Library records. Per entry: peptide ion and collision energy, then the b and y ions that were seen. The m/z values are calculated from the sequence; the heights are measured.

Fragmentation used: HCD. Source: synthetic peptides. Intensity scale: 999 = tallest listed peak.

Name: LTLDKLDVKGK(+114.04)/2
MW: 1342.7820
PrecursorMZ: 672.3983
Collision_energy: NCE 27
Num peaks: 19
215.139 420 b2
261.156 60 y1
443.250 340 b4
446.272 380 y3
451.277 160 y7(2+)
508.790 240 y8(2+)
545.341 310 y4
565.332 999 y9(2+)
571.345 220 b5
615.856 989 y10(2+)
660.367 599 y5
684.429 240 b6
773.452 879 y6
799.456 280 b7
898.524 200 b8
901.547 420 y7
1016.573 679 y8
1129.658 400 y9
1230.705 100 y10

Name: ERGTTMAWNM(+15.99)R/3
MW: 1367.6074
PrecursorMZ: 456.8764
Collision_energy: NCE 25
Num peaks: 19
175.119 70 y1
218.602 20 y3(2+)
286.151 20 b2
311.642 230 y4(2+)
322.154 90 y2
338.658 20 b6(2+)
347.160 170 y5(2+)
374.176 30 b7(2+)
412.681 30 y6(2+)
436.197 809 y3
444.220 60 b4
467.216 30 b8(2+)
545.268 739 b5
622.277 999 y4
676.308 699 b6
693.314 699 y5
747.345 589 b7
824.354 50 y6
933.425 20 b8

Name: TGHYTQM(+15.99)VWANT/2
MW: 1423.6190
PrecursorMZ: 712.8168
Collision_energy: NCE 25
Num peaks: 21
120.066 30 y1
234.108 400 y2
296.135 90 b3
305.146 130 y3
418.174 100 b7(2+)
459.199 90 b4
467.708 180 b8(2+)
491.225 180 y4
560.246 70 b5
560.748 420 b9(2+)
590.293 30 y5
596.266 440 b10(2+)
653.288 160 b11(2+)
662.293 20 y11(2+)
688.305 100 b6
737.329 10 y6
835.340 230 b7
934.409 999 b8
1120.488 509 b9
1191.525 589 b10
1305.568 20 b11

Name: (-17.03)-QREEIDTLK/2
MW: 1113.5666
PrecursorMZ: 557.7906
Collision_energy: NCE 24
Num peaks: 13
147.113 659 y1
260.197 200 y2
268.140 60 b2
361.245 869 y3
397.183 50 b3
428.196 110 b7(2+)
476.271 110 y4
526.226 110 b4
589.356 60 y5
639.310 110 b5
754.337 999 b6
855.384 480 b7
968.468 799 b8

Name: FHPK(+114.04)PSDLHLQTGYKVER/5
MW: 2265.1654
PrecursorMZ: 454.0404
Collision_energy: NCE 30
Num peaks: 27
175.119 220 y1
266.166 30 y4(2+)
285.135 999 b2
304.162 150 y2
312.666 70 b4(2+)
376.208 30 y6(2+)
403.230 360 y3
410.891 240 y10(3+)
426.732 120 y7(2+)
448.586 360 y11(3+)
486.928 40 y12(3+)
490.762 50 y8(2+)
515.939 140 y13(3+)
531.325 130 y4
547.304 340 y9(2+)
548.290 599 y14(3+)
615.833 330 y10(2+)
661.353 50 y16(3+)
672.375 170 y11(2+)
694.388 110 y5
729.889 110 y12(2+)
751.410 150 y6
773.405 270 y13(2+)
821.931 220 y14(2+)
852.457 230 y7
980.516 140 y8
1093.600 70 y9

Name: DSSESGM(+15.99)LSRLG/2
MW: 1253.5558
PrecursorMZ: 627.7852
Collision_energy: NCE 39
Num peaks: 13
189.123 161 y2
203.066 446 b2
290.098 71 b3
345.224 375 y3
346.692 36 y6(2+)
419.141 54 b4
432.257 999 y4
545.341 785 y5
692.376 178 y6
749.397 464 y7
836.429 660 y8
965.472 107 y9
1052.504 71 y10

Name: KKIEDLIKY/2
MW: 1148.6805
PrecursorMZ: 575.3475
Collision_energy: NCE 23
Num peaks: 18
182.081 270 y1
257.197 120 b2
310.176 440 y2
370.281 60 b3
420.763 20 b7(2+)
423.260 30 y3
484.811 999 b8(2+)
499.324 60 b4
511.300 230 y8(2+)
536.344 120 y4
614.351 140 b5
651.371 60 y5
727.435 110 b6
780.414 80 y6
840.519 939 b7
893.498 300 y7
968.614 60 b8
1021.593 300 y8

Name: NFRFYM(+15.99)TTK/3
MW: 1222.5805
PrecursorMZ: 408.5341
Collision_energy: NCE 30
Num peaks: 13
147.113 999 y1
248.160 899 y2
262.119 40 b2
283.148 100 b4(2+)
330.157 40 y5(2+)
349.208 899 y3
481.742 559 y7(2+)
496.244 769 y4
555.276 649 y8(2+)
565.288 130 b4
659.307 130 y5
728.352 50 b5
806.375 100 y6

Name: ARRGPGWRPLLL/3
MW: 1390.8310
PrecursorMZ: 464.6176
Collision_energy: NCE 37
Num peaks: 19
132.102 999 y1
192.627 285 b3(2+)
221.138 143 b4(2+)
228.146 48 b2
245.186 285 y2
298.175 95 b6(2+)
391.214 238 b7(2+)
455.323 48 y4
469.265 95 b8(2+)
517.791 95 b9(2+)
574.333 190 b10(2+)
582.854 95 y10(2+)
611.424 48 y5
630.875 48 b11(2+)
781.422 48 b7
797.503 143 y6
854.525 143 y7
951.577 143 y8
1008.599 95 y9

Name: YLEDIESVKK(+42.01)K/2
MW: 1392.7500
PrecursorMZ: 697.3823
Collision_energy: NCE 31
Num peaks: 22
147.113 80 y1
277.155 679 b2
317.218 350 y2
380.732 10 y6(2+)
406.197 140 b3
437.274 80 y7(2+)
445.313 380 y3
494.787 120 y8(2+)
521.224 330 b4
544.382 130 y4
559.309 500 y9(2+)
615.851 380 y10(2+)
631.414 440 y5
634.308 50 b5
760.456 639 y6
763.351 30 b6
850.383 10 b7
873.540 380 y7
988.567 559 y8
1117.610 999 y9
1230.694 100 y10
1247.652 50 b10

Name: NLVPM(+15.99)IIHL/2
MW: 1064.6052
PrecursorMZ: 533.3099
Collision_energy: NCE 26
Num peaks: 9
228.134 400 b2
269.161 40 y2
327.203 370 b3
370.212 130 y6(2+)
382.245 20 y3
419.746 80 y7(2+)
642.364 10 y5
739.417 999 y6
838.486 230 y7

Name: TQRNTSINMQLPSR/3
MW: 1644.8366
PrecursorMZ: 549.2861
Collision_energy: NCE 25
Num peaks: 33
175.119 40 y1
180.106 80 y3(2+)
230.114 40 b2
236.648 40 y4(2+)
262.151 30 y2
300.677 30 y5(2+)
301.156 50 b5(2+)
344.672 130 b6(2+)
359.204 999 y3
366.197 130 y6(2+)
386.215 20 b3
401.214 70 b7(2+)
423.219 80 y7(2+)
458.236 370 b8(2+)
472.288 749 y4
479.761 30 y8(2+)
500.258 30 b4
523.277 10 y9(2+)
523.756 320 b9(2+)
573.800 20 y10(2+)
587.785 180 b10(2+)
600.346 769 y5
601.305 50 b5
644.327 110 b11(2+)
688.337 430 b6
708.872 70 y12(2+)
731.387 380 y6
801.421 360 b7
845.430 509 y7
915.464 280 b8
958.514 40 y8
1046.505 80 b9
1174.563 40 b10